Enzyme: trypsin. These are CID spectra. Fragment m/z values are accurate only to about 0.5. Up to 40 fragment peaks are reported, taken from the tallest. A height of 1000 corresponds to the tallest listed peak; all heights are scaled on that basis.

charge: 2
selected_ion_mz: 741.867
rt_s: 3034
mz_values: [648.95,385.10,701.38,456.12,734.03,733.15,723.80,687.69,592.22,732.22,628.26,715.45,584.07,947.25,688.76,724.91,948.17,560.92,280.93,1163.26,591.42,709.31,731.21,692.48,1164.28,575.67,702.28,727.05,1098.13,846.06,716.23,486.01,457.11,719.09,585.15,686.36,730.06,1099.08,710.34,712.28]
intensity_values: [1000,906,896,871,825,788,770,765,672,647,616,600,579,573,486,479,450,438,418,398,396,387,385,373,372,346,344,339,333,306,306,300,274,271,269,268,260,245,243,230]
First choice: YGVSETDFGAAPLR 99%
Modified residues: none
Calculated mass: 1481.7151 Da
Cleavages seen: 7 of 13
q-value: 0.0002
Order taken from the database: Y1-V3, S4-E5, G9-A10, P12-R14
Interpreted peaks: 385.10 [y3+]; 456.12 [y4+]; 457.11 [y4+ 13C]; 584.07 [y6+]; 585.15 [y6+ 13C]; 731.21 [y7+]; 846.06 [y8+]; 947.25 [y9+]; 1163.26 [y11+]